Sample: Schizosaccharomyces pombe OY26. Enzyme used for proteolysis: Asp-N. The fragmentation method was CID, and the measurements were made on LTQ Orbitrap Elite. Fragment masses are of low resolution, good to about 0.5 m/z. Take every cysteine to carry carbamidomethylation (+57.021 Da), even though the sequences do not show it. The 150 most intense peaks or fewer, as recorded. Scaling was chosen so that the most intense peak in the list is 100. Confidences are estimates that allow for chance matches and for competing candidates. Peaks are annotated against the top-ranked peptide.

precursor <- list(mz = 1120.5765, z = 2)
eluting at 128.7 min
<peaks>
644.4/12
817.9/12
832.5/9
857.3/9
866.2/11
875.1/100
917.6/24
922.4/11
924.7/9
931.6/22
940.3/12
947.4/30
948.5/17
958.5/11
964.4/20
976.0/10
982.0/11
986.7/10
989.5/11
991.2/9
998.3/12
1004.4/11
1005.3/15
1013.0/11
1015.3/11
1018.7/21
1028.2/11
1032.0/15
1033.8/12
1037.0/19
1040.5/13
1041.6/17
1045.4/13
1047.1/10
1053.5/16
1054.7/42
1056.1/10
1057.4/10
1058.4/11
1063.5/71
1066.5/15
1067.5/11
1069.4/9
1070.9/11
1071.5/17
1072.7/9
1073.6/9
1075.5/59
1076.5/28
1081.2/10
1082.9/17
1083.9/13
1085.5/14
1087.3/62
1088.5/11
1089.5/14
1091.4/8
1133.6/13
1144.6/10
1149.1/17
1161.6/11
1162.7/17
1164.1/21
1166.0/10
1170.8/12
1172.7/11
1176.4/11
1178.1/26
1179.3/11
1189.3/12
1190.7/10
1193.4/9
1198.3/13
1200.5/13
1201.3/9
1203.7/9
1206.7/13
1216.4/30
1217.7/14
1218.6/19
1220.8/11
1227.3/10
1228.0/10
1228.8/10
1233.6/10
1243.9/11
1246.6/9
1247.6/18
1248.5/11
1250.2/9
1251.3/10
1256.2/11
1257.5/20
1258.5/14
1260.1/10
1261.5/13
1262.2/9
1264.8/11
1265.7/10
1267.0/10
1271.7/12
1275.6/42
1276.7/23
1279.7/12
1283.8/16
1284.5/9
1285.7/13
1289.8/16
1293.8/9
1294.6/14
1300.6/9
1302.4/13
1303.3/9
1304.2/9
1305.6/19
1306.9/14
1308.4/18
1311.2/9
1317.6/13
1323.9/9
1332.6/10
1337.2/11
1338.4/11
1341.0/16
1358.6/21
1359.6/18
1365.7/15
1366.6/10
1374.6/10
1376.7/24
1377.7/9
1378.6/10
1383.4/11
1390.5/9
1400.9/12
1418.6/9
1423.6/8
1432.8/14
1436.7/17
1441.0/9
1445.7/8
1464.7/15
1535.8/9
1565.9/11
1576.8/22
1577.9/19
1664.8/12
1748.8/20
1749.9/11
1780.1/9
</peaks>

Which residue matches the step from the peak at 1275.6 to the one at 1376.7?
The gap is 101.1, which matches threonine (T), residue mass 101.0.

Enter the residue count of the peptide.
A total of 21 residues.

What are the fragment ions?
- y12, 1293.8
- y20^2+, 1063.5
- b9, 947.4
- b10, 1075.5
- b12, 1275.6
- b13, 1376.7
- b15, 1576.8
- b17, 1748.8
- b17^2+, 875.1
- b20^2+, 1054.7
- b14-H2O, 1445.7
- b9 isotope, 948.5
- b10 isotope, 1076.5
- b13 isotope, 1377.7
- b15 isotope, 1577.9
- b17 isotope, 1749.9

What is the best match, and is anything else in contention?
DASAVEAFRKSLTSLGDIFVN (high, 99%)

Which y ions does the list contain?
y12 and y20.

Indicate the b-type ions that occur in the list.
b9, b10, b12, b13, b15, b17 and b20.

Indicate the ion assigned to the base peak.
The m/z 875.1 peak is b17^2+, meaning the first 17 residues (DASAVEAFRKSLTSLGD), charge 2+.

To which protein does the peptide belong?
Phosphoglycerate kinase (pgk1, O60101), residues 141 to 161.